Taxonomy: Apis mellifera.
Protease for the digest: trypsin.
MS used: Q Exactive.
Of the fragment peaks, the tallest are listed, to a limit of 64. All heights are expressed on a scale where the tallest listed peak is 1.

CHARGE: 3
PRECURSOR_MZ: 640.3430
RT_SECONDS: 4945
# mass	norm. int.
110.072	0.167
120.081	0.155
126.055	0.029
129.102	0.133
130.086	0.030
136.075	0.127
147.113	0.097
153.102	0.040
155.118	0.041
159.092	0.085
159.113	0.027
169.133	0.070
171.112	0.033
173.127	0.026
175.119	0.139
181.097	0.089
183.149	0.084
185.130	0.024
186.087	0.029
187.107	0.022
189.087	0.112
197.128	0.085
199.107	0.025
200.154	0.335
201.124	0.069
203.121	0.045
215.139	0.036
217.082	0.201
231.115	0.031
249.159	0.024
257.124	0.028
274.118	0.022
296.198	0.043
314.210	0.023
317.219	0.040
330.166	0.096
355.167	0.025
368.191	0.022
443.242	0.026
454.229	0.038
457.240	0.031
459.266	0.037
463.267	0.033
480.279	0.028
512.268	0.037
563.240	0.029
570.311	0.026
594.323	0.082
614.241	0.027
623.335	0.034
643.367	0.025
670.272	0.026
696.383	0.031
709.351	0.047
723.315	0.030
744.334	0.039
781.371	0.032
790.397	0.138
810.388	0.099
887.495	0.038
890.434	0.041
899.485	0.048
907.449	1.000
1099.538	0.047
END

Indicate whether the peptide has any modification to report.
No modifications to list.

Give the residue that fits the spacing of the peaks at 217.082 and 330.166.
The distance between the peaks is 113.084, which fits the residue mass of leucine or isoleucine (L/I), 113.084.

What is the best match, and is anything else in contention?
SELLSLANALPTDNYGIK (confident)

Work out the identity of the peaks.
y1 147.11, y3 317.22, y3++ 159.11, y4 480.28, y5 594.32, y6 709.35, y8 907.45, y8++ 454.23, b2 217.08, b3 330.17, b6 643.37, b9 899.49, y1-H2O 129.10, y1-NH3 130.09, b5-H2O 512.27, a2 189.09, int GI 171.11, int LS-CO 173.13, int PT-H2O 181.10, int LA 185.13, int AN 186.09, int PT 199.11, int LS 201.12, int ANA 257.12, int LLS-H2O 296.20, int LLS 314.21, imm. Y 136.08

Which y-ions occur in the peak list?
y1, y3, y4, y5, y6 and y8.

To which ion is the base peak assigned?
The peak at m/z 907.449 belongs to y8, i.e. the last 8 residues (PTDNYGIK), charge 1+.